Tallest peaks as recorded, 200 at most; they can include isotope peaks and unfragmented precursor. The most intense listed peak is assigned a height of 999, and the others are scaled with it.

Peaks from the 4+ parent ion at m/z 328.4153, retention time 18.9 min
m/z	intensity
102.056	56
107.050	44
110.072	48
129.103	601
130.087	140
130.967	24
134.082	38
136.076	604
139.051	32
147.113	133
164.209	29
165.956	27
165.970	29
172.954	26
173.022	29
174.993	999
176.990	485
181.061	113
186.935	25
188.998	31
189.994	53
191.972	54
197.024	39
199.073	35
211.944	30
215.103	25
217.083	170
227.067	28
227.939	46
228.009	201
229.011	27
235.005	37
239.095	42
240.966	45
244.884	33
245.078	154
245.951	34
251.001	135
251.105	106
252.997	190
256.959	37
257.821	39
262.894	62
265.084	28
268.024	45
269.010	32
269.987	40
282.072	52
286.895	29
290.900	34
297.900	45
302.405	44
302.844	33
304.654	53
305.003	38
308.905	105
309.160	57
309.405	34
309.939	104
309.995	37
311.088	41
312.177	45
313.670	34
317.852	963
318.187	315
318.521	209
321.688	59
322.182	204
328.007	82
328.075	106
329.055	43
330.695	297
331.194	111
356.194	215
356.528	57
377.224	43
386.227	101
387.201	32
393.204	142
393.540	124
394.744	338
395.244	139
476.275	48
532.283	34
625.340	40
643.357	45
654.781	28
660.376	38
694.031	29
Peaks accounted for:
  102.056 imm. E
  129.103 y1-H2O
  130.087 y1-NH3
  136.076 imm. Y
  147.113 y1
  217.083 a2
  227.067 b2-H2O
  245.078 b2
  317.852 y7(3+)
  318.187 y7(3+) iso1
  318.521 y7(3+) iso2
  321.688 y5-H2O(2+)
  322.182 y5-NH3(2+)
  330.695 y5(2+)
  331.194 y5(2+) iso1
  356.194 y8(3+)
  356.528 y8(3+) iso1
  386.227 y6-NH3(2+)
  394.744 y6(2+)
  395.244 y6(2+) iso1
  476.275 y7(2+)
  643.357 y5-NH3
  660.376 y5
Sequence: DEDYKQRTQK - 98%
Calculated mass: 1309.6262 Da; Bonds covered: 5 of 9; From protein: Heterogeneous nuclear ribonucleoprotein U (HNRNPU, Q00839); Protein positions: 610-619; Taxon: Homo sapiens; Neutral mass: 1309.632 Da; Order not shown by the fragments: D1-E2, Q6-Q9

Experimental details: Origin (species): Homo sapiens. The sample: material: colorectal tissue, microdissected cells (FFPE); clinical group: adenoma. Digestion protease: trypsin. Fragmentation was done with HCD.